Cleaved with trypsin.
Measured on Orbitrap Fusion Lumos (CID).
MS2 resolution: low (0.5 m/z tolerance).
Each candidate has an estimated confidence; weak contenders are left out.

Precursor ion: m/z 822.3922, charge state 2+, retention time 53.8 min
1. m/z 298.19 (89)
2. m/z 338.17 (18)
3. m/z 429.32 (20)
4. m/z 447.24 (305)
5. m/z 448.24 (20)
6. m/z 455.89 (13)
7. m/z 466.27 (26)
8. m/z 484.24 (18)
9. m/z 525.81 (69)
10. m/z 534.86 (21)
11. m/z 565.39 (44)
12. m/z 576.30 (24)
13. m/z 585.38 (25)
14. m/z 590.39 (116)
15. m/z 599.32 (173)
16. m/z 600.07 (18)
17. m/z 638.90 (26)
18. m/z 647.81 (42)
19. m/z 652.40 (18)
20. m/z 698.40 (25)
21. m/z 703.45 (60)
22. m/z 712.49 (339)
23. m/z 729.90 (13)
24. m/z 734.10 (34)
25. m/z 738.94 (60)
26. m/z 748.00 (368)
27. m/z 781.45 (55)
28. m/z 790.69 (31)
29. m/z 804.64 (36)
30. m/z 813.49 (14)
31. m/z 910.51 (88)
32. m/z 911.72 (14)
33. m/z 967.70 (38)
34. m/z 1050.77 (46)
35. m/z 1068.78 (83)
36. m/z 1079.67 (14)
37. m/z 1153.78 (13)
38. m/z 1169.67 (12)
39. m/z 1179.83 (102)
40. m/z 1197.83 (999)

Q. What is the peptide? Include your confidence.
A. (+229.16)-VHVSEEGTEPEAM - secure

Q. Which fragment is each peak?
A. 447.24 -> y4, 466.27 -> b2, 534.86 -> b8++, 565.39 -> b3, 576.30 -> y5, 590.39 -> b9-H2O++, 599.32 -> b9++, 647.81 -> b10++, 652.40 -> b4, 712.49 -> b11++, 748.00 -> b12++, 781.45 -> b5, 910.51 -> b6, 967.70 -> b7, 1068.78 -> b8

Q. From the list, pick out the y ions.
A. y4 and y5.

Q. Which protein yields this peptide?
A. Gelsolin (GSN, P06396), residues 258 to 270.

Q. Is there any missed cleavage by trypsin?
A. Missed sites: 0.

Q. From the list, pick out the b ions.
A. b2, b3, b4, b5, b6, b7, b8, b9, b10, b11 and b12.